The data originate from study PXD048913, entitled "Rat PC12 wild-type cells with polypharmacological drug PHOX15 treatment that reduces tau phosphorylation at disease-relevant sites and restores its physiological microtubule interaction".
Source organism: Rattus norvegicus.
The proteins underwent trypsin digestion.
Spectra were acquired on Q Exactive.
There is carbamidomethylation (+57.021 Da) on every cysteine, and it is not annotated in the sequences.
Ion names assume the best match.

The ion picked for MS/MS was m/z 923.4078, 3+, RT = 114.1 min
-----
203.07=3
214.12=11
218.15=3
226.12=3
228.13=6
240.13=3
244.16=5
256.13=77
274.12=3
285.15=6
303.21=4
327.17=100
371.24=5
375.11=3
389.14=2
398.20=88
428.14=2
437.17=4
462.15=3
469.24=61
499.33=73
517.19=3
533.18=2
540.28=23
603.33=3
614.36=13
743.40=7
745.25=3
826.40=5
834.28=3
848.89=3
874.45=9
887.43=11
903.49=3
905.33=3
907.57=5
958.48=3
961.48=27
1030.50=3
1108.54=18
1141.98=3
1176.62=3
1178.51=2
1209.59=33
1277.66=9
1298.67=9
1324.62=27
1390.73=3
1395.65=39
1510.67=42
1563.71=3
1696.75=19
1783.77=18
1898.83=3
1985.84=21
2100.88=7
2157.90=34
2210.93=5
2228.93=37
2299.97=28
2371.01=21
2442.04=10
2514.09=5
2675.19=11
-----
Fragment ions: y(2)+ (303.21) | y(4)+ (499.33) | y(5)+ (614.36) | y(6)+ (743.40) | y(7)+ (874.45) | y(8)+ (961.48) | y(9)+ (1108.54) | y(10)+ (1209.59) | y(11)+ (1324.62) | y(12)+ (1395.65) | y(13)+ (1510.67) | y(14)+ (1696.75) | y(14)++ (848.89) | y(16)+ (1898.83) | y(17)+ (1985.84) | y(18)+ (2100.88) | y(19)+ (2157.90) | y(20)+ (2228.93) | y(21)+ (2299.97) | y(22)+ (2371.01) | y(23)+ (2442.04) | b(3)+ (256.13) | b(4)+ (327.17) | b(5)+ (398.20) | b(6)+ (469.24) | b(7)+ (540.28) | y(20)-H2O+ (2210.93) | y(21)-NH3++ (1141.98) | a(3)+ (228.13) | int DS (203.07) | int AAA (214.12) | int SW (274.12) | int AAAA (285.15) | int GDSD (375.11) | int DSW (389.14)
Best candidate: [+42.0106]-AAAAAAAAGDSDSWDADTFSMEDPVRK
Confidence in the match: high, 99%
Chemical formula: C116H174N32O45S | Monoisotopic mass: 2767.2032 Da | Error: -0.6 ppm | Share of listed intensity explained: 86% | Bond coverage: 21 of 26 | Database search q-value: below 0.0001 | Source protein: Eukaryotic translation initiation factor 3 subunit J (Eif3j, A0JPM9) | Taxon: Rattus norvegicus | Precursor neutral mass: 2767.202 Da